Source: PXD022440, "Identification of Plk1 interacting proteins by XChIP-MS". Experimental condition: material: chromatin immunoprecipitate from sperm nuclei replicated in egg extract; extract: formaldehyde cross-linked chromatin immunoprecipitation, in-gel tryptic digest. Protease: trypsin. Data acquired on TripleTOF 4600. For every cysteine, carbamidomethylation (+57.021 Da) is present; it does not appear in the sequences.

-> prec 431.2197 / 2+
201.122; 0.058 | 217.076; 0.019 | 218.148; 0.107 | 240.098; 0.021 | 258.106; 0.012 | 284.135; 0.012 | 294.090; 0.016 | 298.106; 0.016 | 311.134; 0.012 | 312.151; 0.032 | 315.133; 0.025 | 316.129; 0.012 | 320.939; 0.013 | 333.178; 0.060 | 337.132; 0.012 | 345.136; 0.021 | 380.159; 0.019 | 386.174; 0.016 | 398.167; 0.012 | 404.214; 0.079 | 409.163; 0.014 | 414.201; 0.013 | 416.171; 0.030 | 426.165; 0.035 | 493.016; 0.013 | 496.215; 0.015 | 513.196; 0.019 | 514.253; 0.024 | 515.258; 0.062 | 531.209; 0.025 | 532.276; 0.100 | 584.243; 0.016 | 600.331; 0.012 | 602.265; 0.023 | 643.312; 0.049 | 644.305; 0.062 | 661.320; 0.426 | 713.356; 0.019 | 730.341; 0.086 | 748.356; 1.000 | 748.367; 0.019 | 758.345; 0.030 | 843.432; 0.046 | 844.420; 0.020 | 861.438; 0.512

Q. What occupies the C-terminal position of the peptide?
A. Lysine, K.

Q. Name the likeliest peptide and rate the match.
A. ISEQADAK (confidence 0.99)

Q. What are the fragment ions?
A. y2 +AK = 218.148; y3 +D = 333.178; y4 +A = 404.214; y5 +Q = 532.276; y6 +E = 661.320; y7 +S = 748.356; b2 +IS = 201.122; y5-H2O = 514.253; y6-H2O = 643.312; y7-H2O = 730.341; b3-H2O = 312.151; parent = 861.438; QAD internal = 315.133

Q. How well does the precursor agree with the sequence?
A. The mass error is +1.0 ppm, as the calculated m/z is 431.2193.

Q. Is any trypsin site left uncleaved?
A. No.

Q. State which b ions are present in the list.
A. b2.

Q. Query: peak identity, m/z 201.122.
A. The peak at m/z 201.122 comes from b2, that is, the first 2 residues (IS), charge 1+.